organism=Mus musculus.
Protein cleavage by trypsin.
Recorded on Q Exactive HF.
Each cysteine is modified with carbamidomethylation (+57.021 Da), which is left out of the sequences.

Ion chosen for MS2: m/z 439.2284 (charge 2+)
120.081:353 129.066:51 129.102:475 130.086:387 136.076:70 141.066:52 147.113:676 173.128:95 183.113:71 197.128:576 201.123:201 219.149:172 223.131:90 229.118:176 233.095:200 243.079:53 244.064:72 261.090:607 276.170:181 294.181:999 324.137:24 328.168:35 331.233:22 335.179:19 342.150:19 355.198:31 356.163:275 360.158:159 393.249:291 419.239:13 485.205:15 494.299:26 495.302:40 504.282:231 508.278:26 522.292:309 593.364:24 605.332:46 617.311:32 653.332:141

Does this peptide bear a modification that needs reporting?
Yes. Mods: cyclisation to pyroglutamate on the N-terminus.

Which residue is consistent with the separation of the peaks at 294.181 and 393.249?
Taking the difference yields 99.068, in agreement with valine (V), residue mass 99.068.

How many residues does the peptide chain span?
The peptide is 7 residues long.

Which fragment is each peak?
y1+ +K	147.113
y2+ +F	294.181
y3+ +V	393.249
y4+ +E	522.292
y5+ +M	653.332
b3+ +(-17.03)-QLM	356.163
b4+ +E	485.205
y1-H2O+	129.102
y1-NH3+	130.086
y2-H2O+	276.170
y4-H2O+	504.282
a2+	197.128
a3+	328.168
EV-CO internal	201.123
EV internal	229.118
ME-CO internal	233.095
ME-H2O internal	243.079
ME internal	261.090
MEV-H2O internal	342.150
MEV internal	360.158
Imm-F	120.081

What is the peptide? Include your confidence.
1. (-17.03)-QLMEVFK - high